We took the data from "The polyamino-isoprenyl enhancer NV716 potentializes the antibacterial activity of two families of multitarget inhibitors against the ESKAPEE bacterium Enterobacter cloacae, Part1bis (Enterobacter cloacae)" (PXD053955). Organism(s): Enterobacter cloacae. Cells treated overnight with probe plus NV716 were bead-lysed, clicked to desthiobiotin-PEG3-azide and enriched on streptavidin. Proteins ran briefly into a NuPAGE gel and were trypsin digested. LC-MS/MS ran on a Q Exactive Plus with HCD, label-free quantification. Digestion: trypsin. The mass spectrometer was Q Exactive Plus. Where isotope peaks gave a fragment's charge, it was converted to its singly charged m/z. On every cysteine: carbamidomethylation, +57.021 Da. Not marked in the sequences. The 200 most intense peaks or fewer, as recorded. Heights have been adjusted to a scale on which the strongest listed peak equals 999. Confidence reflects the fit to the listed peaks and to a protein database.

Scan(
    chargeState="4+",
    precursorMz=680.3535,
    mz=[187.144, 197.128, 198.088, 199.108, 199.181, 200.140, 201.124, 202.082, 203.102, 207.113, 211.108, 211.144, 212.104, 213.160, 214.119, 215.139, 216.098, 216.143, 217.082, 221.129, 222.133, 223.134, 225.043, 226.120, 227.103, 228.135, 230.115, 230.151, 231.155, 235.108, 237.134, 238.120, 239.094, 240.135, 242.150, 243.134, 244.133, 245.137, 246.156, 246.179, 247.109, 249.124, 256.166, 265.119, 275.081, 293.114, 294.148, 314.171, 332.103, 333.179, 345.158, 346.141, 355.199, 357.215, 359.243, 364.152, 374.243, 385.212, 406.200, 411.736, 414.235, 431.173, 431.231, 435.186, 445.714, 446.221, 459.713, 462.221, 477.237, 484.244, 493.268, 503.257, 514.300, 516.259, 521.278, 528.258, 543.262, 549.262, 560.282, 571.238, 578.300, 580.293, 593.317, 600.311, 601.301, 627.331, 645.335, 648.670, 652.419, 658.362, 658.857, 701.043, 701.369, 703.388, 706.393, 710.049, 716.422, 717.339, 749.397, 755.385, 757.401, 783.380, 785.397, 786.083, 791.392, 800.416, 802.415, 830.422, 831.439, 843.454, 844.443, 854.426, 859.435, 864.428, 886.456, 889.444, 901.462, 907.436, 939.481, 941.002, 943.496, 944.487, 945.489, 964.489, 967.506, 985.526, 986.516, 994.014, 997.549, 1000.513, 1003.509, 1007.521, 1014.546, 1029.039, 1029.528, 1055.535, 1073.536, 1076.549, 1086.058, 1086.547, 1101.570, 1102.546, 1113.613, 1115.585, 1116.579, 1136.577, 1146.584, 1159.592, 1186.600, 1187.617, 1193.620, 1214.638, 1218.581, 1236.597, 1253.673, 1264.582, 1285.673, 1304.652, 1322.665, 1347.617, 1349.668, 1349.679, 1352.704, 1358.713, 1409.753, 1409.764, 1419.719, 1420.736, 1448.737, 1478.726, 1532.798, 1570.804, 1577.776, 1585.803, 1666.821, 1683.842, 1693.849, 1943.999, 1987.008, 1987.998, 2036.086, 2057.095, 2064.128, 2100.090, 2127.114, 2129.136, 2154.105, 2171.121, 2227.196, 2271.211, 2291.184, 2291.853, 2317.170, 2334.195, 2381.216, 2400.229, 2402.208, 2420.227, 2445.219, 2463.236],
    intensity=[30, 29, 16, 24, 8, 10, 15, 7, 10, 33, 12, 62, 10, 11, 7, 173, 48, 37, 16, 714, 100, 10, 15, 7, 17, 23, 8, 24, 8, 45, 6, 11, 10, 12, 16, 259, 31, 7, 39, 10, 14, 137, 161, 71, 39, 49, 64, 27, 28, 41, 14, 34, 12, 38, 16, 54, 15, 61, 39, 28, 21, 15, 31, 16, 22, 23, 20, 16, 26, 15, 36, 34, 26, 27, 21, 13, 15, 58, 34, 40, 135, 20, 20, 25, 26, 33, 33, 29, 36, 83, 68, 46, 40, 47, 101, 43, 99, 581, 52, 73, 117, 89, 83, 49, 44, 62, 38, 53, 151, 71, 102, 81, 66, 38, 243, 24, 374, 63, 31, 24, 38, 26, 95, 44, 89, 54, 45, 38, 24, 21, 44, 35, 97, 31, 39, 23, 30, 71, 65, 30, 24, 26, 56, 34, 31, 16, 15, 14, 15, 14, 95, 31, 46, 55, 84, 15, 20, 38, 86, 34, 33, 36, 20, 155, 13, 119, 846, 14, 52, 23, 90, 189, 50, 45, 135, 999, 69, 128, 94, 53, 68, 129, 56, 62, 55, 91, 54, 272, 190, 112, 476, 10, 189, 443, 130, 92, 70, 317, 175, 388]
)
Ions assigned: 294.148: y2 | 521.278: y4 | 578.300: y5 | 749.397: y6 | 886.456: y7 | 985.526: y8 | 493.268: y8²⁺ | 1987.008: y17 | 994.014: y17²⁺ | 2100.090: y18 | 2171.121: y19 | 1086.058: y19²⁺ | 2334.195: y20 | 2463.236: y21 | 859.435: y22³⁺ | 256.166: b3 | 385.212: b4 | 230.151: y2-CH4SO | 514.300: y5-CH4SO | 2036.086: y18-CH4SO | 2154.105: y19-NH3 | 2317.170: y20-NH3 | 2445.219: y21-H2O | 601.301: b6-H2O | 357.215: a4 | 314.171: int(AIE) | 346.141: int(EYA-H2O) | 364.152: int(EYA) | 406.200: int(IEY) | 477.237: int(AIEY) | 231.155: y2-CH4SO M+1 | 1987.998: y17 M+1
Possible sequences:
1) AAIEYAITNDRDSVTLVHK(carb)GNIM(ox)K	85%
Formula: C116H192N34O39S | Calculated mass: 2717.3807 Da | Intensity explained: 21% | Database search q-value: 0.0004 | Order taken from the database: T8-L16, N21-I22, M23-K24